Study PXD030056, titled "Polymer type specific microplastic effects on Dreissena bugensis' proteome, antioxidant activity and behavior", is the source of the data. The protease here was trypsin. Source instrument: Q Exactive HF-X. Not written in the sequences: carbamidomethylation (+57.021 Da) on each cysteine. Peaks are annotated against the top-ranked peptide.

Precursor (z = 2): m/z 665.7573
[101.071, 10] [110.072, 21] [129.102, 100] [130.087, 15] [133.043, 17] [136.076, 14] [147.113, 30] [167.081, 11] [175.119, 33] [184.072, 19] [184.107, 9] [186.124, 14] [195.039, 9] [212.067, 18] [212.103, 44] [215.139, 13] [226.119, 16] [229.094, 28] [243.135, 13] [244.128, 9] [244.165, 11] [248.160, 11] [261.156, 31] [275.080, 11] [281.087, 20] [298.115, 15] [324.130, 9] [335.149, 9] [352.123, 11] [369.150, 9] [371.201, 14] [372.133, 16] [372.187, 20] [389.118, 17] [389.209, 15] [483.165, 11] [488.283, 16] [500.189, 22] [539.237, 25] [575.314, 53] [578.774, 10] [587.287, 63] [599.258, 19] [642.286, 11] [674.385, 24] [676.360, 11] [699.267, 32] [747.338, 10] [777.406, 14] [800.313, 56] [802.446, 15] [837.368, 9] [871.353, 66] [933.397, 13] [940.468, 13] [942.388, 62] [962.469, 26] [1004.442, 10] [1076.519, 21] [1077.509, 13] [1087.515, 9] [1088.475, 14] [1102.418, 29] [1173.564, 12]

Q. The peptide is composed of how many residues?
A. A total of 11 residues.

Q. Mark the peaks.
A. [(175.119, "y1"), (335.149, "y2"), (539.237, "y4"), (699.267, "y5"), (800.313, "y6"), (871.353, "y7"), (942.388, "y8"), (1102.418, "y9"), (229.094, "b2"), (389.118, "b3"), (212.067, "b2-NH3"), (226.119, "int(AAT-H2O)"), (244.128, "int(AAT)"), (133.043, "C(cam) immonium")]

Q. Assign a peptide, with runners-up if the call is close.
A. NNCAATCGFCR
ID confidence: near certain

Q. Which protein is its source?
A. Uncharacterized protein (DPMN_103554, A0A9D4K0X2, Dreissena polymorpha), residues 529 to 539.